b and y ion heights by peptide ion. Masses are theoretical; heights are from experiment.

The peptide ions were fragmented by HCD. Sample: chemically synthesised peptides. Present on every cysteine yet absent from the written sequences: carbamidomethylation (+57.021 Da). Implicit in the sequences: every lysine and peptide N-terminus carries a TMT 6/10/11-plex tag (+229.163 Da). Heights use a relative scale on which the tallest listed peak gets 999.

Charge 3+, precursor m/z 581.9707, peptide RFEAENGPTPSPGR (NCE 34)
175.119: 154 "y1"
257.143: 230 "y5++"
329.193: 230 "y3"
331.695: 230 "b3++"
356.193: 77 "y7++"
416.225: 77 "y4"
431.735: 384 "b5++"
488.756: 384 "b6++"
513.278: 999 "y5"
517.267: 461 "b7++"
565.793: 154 "b8++"
614.326: 154 "y6"
616.317: 384 "b9++"
708.359: 154 "b11++"
711.378: 154 "y7"
768.400: 154 "y8"

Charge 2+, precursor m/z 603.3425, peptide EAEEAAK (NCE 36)
359.213: 999 "b1"
376.276: 490 "y1"
430.250: 260 "b2"
447.313: 659 "y2"
518.350: 649 "y3"
559.292: 220 "b3"
647.393: 490 "y4"
688.335: 679 "b4"
759.372: 669 "b5"
776.435: 430 "y5"
830.409: 460 "b6"
847.472: 779 "y6"

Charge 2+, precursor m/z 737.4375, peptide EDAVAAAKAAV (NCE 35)
359.213: 330 "b1"
474.240: 999 "b2"
545.277: 480 "b3"
607.861: 839 "b8++"
617.418: 220 "y4"
643.379: 779 "b9++"
644.345: 539 "b4"
678.898: 729 "b10++"
715.382: 380 "b5"
759.493: 260 "y6"
786.419: 360 "b6"
830.530: 410 "y7"
857.457: 220 "b7"
929.598: 140 "y8"
1000.635: 290 "y9"
1115.662: 130 "y10"

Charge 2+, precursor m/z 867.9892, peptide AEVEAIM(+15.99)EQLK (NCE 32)
301.207: 480 "b1"
376.276: 999 "y1"
430.250: 929 "b2"
489.360: 420 "y2"
529.318: 579 "b3"
617.418: 450 "y3"
658.361: 899 "b4"
729.398: 879 "b5"
746.461: 350 "y4"
842.482: 909 "b6"
893.496: 270 "y5"
989.518: 100 "b7"
1006.580: 150 "y6"
1077.618: 250 "y7"
1118.560: 150 "b8"
1206.660: 190 "y8"
1246.619: 160 "b9"
1305.729: 140 "y9"
1359.703: 160 "b10"
1434.771: 70 "y10"

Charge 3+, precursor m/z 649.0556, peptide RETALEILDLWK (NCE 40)
258.161: 20 "b2++"
281.681: 10 "y2++"
308.684: 30 "b3++"
344.203: 70 "b4++"
376.276: 689 "y1"
386.271: 30 "b1"
400.745: 160 "b5++"
452.279: 20 "y5++"
465.266: 999 "b6++"
515.314: 10 "b2"
521.808: 220 "b7++"
562.355: 629 "y2"
578.350: 80 "b8++"
616.362: 20 "b3"
635.864: 430 "b9++"
675.439: 280 "y3"
687.399: 70 "b4"
692.406: 20 "b10++"
790.466: 360 "y4"
800.483: 100 "b5"
903.550: 170 "y5"
929.525: 589 "b6"
1016.634: 40 "y6"
1042.609: 100 "b7"
1155.693: 20 "b8"
1270.720: 180 "b9"

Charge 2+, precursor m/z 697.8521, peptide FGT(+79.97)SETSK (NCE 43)
376.276: 879 "y1"
377.239: 999 "b1"
434.260: 609 "b2"
463.308: 739 "y2"
564.355: 759 "y3"
693.398: 210 "y4"
780.430: 460 "y5"

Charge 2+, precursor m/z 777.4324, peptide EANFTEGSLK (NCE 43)
359.213: 999 "b1"
376.276: 649 "y1"
430.250: 440 "b2"
489.360: 180 "y2"
544.293: 579 "b3"
576.392: 110 "y3"
633.413: 280 "y4"
691.361: 220 "b4"
762.456: 120 "y5"
792.409: 110 "b5"
863.504: 110 "y6"
921.452: 100 "b6"
978.473: 90 "b7"
1010.572: 50 "y7"
1065.505: 70 "b8"
1124.615: 30 "y8"
1178.589: 20 "b9"
1195.652: 50 "y9"

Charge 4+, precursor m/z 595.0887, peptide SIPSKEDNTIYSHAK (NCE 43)
292.690: 240 "y3++"
317.202: 340 "b1"
336.206: 60 "y4++"
376.276: 999 "y1"
417.737: 20 "y5++"
430.286: 480 "b2"
447.313: 929 "y2"
486.318: 170 "b5++"
550.839: 80 "b6++"
584.372: 190 "y3"
608.353: 559 "b7++"
665.374: 470 "b8++"
671.404: 260 "y4"
715.898: 300 "b9++"
772.440: 80 "b10++"
834.467: 120 "y5"